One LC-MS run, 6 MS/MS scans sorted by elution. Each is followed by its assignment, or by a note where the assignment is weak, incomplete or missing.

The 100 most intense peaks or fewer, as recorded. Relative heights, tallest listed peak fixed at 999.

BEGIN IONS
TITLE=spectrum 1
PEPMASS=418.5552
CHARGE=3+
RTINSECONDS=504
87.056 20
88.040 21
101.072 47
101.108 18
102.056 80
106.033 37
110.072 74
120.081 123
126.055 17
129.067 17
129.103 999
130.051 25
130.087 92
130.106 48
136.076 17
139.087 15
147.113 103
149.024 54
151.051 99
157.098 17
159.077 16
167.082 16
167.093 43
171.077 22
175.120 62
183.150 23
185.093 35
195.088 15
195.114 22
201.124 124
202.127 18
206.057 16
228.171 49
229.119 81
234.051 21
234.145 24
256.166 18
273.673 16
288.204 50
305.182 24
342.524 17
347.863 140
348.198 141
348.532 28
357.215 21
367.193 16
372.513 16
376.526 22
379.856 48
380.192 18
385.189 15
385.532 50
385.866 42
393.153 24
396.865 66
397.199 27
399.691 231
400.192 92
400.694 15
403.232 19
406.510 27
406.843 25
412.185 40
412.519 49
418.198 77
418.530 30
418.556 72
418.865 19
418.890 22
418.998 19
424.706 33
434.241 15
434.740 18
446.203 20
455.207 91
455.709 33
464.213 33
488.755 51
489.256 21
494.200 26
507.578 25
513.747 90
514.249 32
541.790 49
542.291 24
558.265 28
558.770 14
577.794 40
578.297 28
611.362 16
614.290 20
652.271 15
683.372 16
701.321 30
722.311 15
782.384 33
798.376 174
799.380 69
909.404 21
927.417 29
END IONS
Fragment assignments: 147.113 y1 +K; 234.145 y2 +S; 305.182 y3 +A; 614.290 y5 +H(+57.02)D; 701.321 y6 +S; 798.376 y7 +P; 399.691 y7^2+; 927.417 y8 +E; 464.213 y8^2+; 513.747 y9^2+ +V; 577.794 y10^2+ +K; 385.532 y10^3+; 228.171 b2 +VK; 129.103 y1-H2O; 130.087 y1-NH3; 909.404 y8-H2O; 455.207 y8-H2O^2+; 418.556 precursor^3+; 357.215 internal KVE; 494.200 internal PSH(+57.02)D; 652.271 internal PSH(+57.02)DAS; 88.040 imm(D); 101.108 imm(K); 102.056 imm(E); 110.072 imm(H); 130.106 y1-H2O isotope; 385.866 y10^3+ isotope; 400.192 y7^2+ isotope; 400.694 y7^2+ 2nd isotope; 418.890 precursor^3+ isotope; 455.709 y8-H2O^2+ isotope; 514.249 y9^2+ isotope; 578.297 y10^2+ isotope; 799.380 y7 isotope
Rank 1: VKVEPSH(+57.02)DASK
Posterior probability: 0.90
Also possible: none close
Modifications: carbamidomethylation on H7
Molecular formula: C53H88N16O19
Theoretical neutral mass: 1252.6412 Da
Matched intensity: 54%
Backbone bonds with an ion: 9 of 10

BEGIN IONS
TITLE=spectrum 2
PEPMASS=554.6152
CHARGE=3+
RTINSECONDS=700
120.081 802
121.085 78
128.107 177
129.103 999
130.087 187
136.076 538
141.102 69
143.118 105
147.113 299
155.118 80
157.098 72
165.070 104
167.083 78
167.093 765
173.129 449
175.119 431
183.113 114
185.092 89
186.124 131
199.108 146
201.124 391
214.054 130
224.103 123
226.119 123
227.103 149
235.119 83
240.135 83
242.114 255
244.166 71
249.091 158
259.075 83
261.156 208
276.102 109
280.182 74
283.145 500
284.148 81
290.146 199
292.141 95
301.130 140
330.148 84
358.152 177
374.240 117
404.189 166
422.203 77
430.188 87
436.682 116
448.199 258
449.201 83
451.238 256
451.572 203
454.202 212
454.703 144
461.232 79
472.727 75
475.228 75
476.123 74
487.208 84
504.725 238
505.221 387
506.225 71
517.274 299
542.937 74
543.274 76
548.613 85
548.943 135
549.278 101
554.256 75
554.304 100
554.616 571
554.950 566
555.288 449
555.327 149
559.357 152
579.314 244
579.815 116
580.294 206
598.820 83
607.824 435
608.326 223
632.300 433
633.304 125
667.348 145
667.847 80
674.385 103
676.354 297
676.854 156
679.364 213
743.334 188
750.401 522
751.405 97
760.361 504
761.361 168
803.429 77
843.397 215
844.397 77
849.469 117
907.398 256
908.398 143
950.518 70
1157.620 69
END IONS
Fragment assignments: 147.113 y1 +K; 261.156 y2 +N; 374.240 y3 +L; 559.357 y5 +GK; 280.182 y5^2+; 674.385 y6 +D; 803.429 y7 +E; 1157.620 y10 +PEK; 579.314 y10^2+; 676.354 y11^2+ +H(+57.02); 451.238 y11^3+; 505.221 b3 +FYH(+57.02); 129.103 y1-H2O; 130.087 y1-NH3; 667.348 y11-H2O^2+; 487.208 b3-H2O; 283.145 a2; 548.613 precursor-H2O^3+; 548.943 precursor-NH3^3+; 554.616 precursor^3+; 549.278 internal H(+57.02)PEK; 120.081 imm(F); 136.076 imm(Y); 121.085 imm(F) isotope; 284.148 a2 isotope; 451.572 y11^3+ isotope; 506.225 b3 isotope; 554.950 precursor^3+ isotope; 555.288 precursor^3+ 2nd isotope; 579.815 y10^2+ isotope; 667.847 y11-H2O^2+ isotope; 676.854 y11^2+ isotope
Rank 1: FYH(+57.02)PEKEDGKLNK
Posterior probability: 0.45
Also possible: FYHPEK(+57.02)EDGKLNK (0.25)
Same sequence; the site is what is uncertain.

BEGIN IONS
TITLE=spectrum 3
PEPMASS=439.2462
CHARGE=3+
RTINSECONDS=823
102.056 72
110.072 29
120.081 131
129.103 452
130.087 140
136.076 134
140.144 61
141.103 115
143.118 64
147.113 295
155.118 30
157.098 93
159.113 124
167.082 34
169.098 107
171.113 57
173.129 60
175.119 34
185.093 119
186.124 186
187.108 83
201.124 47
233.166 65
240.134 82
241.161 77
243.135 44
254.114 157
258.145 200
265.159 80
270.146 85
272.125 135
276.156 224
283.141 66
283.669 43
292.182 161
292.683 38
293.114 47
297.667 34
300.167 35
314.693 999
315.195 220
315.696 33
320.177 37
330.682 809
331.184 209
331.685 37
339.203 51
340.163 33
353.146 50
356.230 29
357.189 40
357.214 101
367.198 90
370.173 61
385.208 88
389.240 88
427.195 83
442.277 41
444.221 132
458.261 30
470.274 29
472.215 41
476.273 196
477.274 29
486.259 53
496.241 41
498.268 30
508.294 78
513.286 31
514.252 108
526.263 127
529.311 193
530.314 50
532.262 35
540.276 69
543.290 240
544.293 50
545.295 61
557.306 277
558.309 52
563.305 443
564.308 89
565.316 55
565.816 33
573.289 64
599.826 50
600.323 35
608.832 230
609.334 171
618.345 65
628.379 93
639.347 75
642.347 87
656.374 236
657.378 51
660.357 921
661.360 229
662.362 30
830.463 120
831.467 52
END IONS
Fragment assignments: 147.113 y1 +K; 276.156 y2 +E; 389.240 y3 +I; 476.273 y4 +S; 563.305 y5 +S; 660.357 y6 +P; 330.682 y6^2+; 830.463 y8 +GL; 508.294 y9^2+ +K(+57.02); 608.832 y11^2+ +SN; 187.108 b2 +VS; 543.290 b5 +NK(+57.02)G; 656.374 b6 +L; 129.103 y1-H2O; 130.087 y1-NH3; 258.145 y2-H2O; 458.261 y4-H2O; 545.295 y5-H2O; 642.347 y6-H2O; 599.826 y11-H2O^2+; 169.098 b2-H2O; 283.141 b3-H2O; 526.263 b5-NH3; 639.347 b6-NH3; 320.177 b6-NH3^2+; 159.113 a2; 628.379 a6; 143.118 internal GL-CO; 157.098 internal PS-CO; 167.082 internal PS-H2O; 171.113 internal GL; 173.129 internal SI-CO; 185.093 internal PS; 201.124 internal SI; 243.135 internal IE; 254.114 internal PSS-H2O; 272.125 internal PSS; 300.167 internal NK(+57.02); 356.230 internal K(+57.02)GL; 357.189 internal NK(+57.02)G; 385.208 internal LPSS; 444.221 internal SNK(+57.02)G; 470.274 internal NK(+57.02)GL; 514.252 internal PSSIE; 102.056 imm(E); 331.184 y6^2+ isotope; 331.685 y6^2+ 2nd isotope; 477.274 y4 isotope; 544.293 b5 isotope; 564.308 y5 isotope; 565.316 y5 2nd isotope; 600.323 y11-H2O^2+ isotope; 609.334 y11^2+ isotope; 657.378 b6 isotope; 661.360 y6 isotope; 662.362 y6 2nd isotope; 831.467 y8 isotope
Rank 1: VSNK(+57.02)GLPSSIEK
Posterior probability: 0.75
Also possible: none close

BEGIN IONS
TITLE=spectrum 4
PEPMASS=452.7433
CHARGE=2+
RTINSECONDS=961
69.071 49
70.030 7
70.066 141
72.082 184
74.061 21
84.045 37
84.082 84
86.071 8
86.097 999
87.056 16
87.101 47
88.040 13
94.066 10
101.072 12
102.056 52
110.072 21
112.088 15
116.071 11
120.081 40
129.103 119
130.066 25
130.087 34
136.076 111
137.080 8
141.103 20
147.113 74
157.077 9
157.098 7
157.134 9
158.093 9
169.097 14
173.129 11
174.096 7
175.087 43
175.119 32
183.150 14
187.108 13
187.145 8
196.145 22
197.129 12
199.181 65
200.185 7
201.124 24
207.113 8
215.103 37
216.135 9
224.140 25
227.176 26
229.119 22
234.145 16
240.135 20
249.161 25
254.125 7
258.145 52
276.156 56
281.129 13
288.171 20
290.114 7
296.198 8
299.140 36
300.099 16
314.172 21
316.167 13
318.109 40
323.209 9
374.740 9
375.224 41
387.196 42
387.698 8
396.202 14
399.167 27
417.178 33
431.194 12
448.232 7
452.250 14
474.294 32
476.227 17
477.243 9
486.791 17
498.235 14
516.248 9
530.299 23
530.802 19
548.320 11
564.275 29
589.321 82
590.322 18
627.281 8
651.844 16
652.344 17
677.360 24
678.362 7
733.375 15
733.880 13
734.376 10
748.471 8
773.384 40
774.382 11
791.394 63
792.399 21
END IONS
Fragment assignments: 147.113 y1 +K; 276.156 y2 +E; 375.224 y3 +V; 474.294 y4 +V; 589.321 y5 +D; 791.394 y6 +W(+15.99); 396.202 y6^2+; 316.167 b2 +IW(+15.99); 431.194 b3 +D; 129.103 y1-H2O; 130.087 y1-NH3; 258.145 y2-H2O; 773.384 y6-H2O; 387.196 y6-H2O^2+; 288.171 a2; 187.108 internal DV-CO; 201.124 internal VE-CO; 215.103 internal DV; 229.119 internal VE; 290.114 internal W(+15.99)D-CO; 314.172 internal DVV; 318.109 internal W(+15.99)D; 417.178 internal W(+15.99)DV; 516.248 internal W(+15.99)DVV; 72.082 imm(V); 84.045 imm(E-H2O); 84.082 imm(K-NH3); 86.097 imm(L/I); 88.040 imm(D); 102.056 imm(E); 87.101 imm(L/I) isotope; 387.698 y6-H2O^2+ isotope; 590.322 y5 isotope; 774.382 y6-H2O isotope; 792.399 y6 isotope
Rank 1: IW(+15.99)DVVEK
Posterior probability: 0.90
Also possible: none close
Modifications: oxidation on W2
Molecular formula: C42H65N9O13
Theoretical neutral mass: 903.4702 Da
Matched intensity: 64%
Backbone bonds with an ion: 6 of 6

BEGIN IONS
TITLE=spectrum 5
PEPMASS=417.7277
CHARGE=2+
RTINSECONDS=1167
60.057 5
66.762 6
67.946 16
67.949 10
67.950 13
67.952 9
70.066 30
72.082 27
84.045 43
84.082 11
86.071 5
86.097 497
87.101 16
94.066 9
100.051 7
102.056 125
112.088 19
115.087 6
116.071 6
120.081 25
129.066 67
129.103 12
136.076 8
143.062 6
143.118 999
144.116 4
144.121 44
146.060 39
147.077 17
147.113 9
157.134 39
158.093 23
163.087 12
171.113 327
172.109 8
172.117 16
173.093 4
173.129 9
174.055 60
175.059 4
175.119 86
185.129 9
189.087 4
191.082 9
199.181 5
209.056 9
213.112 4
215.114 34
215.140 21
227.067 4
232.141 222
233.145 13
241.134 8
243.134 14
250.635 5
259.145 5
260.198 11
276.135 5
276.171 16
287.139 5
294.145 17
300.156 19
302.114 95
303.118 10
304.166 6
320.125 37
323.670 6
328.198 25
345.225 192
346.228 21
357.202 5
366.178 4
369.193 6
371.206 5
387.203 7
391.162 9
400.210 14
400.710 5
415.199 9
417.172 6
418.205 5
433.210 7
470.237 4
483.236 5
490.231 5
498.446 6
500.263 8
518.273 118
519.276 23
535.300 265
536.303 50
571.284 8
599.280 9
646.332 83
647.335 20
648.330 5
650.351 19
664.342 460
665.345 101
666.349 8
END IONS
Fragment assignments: 175.119 y1 +R; 232.141 y2 +G; 345.225 y3 +L; 535.300 y4 +W(+3.99); 664.342 y5 +E; 171.113 b2 +GL; 300.156 b3 +E; 490.231 b4 +W(+3.99); 158.093 y1-NH3; 215.114 y2-NH3; 328.198 y3-NH3; 518.273 y4-NH3; 646.332 y5-H2O; 323.670 y5-H2O^2+; 143.118 a2; 215.140 internal LE-CO; 243.134 internal LE; 276.171 internal W(+3.99)L-CO; 302.114 internal EW(+3.99)-H2O; 304.166 internal W(+3.99)L; 320.125 internal EW(+3.99); 415.199 internal LEW(+3.99)-H2O; 433.210 internal LEW(+3.99); 84.045 imm(E-H2O); 86.097 imm(L/I); 102.056 imm(E); 112.088 imm(R-NH3); 87.101 imm(L/I) isotope; 144.121 a2 isotope; 172.117 b2 isotope; 233.145 y2 isotope; 303.118 internal EW(+3.99)-H2O isotope; 346.228 y3 isotope; 519.276 y4-NH3 isotope; 536.303 y4 isotope; 647.335 y5-H2O isotope; 665.345 y5 isotope; 666.349 y5 2nd isotope
Rank 1: GLEW(+3.99)LGR
Posterior probability: 0.45
Also possible: GLEW(+3.99)IGR (0.45)
The sequence fits with Ile and with Leu.

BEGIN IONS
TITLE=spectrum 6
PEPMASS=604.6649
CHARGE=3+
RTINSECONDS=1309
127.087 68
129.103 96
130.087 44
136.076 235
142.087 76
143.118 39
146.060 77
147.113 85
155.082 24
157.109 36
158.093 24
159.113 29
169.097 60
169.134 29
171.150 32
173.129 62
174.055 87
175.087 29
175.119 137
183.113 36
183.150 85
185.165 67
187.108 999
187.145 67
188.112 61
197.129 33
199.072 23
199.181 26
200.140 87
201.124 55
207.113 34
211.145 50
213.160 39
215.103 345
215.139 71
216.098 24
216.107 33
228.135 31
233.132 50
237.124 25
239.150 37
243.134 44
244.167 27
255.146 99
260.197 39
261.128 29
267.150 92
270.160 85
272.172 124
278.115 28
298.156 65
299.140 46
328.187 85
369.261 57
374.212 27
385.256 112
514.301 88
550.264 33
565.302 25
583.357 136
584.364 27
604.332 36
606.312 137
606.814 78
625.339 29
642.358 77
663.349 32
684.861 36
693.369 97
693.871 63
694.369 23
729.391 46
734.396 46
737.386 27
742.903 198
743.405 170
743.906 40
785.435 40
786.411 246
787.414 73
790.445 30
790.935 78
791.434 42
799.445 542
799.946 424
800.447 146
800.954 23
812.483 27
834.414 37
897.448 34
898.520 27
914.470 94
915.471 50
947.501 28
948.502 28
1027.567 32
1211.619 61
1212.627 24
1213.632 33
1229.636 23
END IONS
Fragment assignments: 175.119 y1 +R; 272.172 y2 +P; 385.256 y3 +L; 514.301 y4 +E; 642.358 y5 +Q; 729.391 y6 +S; 786.411 y7 +G; 914.470 y8 +Q; 1229.636 y10 +W(+15.99)L; 693.369 y11^2+ +R; 742.903 y12^2+ +V; 799.445 y13^2+ +L; 215.103 b2 +DV; 328.187 b3 +L; 583.357 b5 +VR; 785.435 b6 +W(+15.99); 898.520 b7 +L; 157.109 y1-H2O; 158.093 y1-NH3; 255.146 y2-NH3; 897.448 y8-NH3; 1211.619 y10-H2O; 606.312 y10-H2O^2+; 684.861 y11-NH3^2+; 734.396 y12-NH3^2+; 790.445 y13-H2O^2+; 790.935 y13-NH3^2+; 187.108 a2; 183.150 internal LP-CO; 185.165 internal VL-CO; 211.145 internal LP; 213.160 internal VL; 215.139 internal EL-CO; 216.098 internal SQ; 243.134 internal EL; 369.261 internal LVR; 188.112 a2 isotope; 216.107 b2 isotope; 584.364 b5 isotope; 606.814 y10-H2O^2+ isotope; 693.871 y11^2+ isotope; 694.369 y11^2+ 2nd isotope; 743.405 y12^2+ isotope; 743.906 y12^2+ 2nd isotope; 787.414 y7 isotope; 791.434 y13-NH3^2+ isotope; 799.946 y13^2+ isotope; 800.447 y13^2+ 2nd isotope; 800.954 y13^2+ 3rd isotope; 915.471 y8 isotope; 1212.627 y10-H2O isotope; 1213.632 y10-H2O 2nd isotope
Rank 1: DVLVRW(+15.99)LQGSQELPR
Posterior probability: 0.90
Also possible: none close
Modifications: oxidation on W6
Molecular formula: C80H130N24O24
Theoretical neutral mass: 1810.9690 Da
Matched intensity: 71%
Backbone bonds with an ion: 13 of 14

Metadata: Sampled organism(s): Homo sapiens. Recorded for this sample: material: skin; fraction: lower gel band. Proteolysis was carried out with trypsin. Instrument: Orbitrap Eclipse, HCD.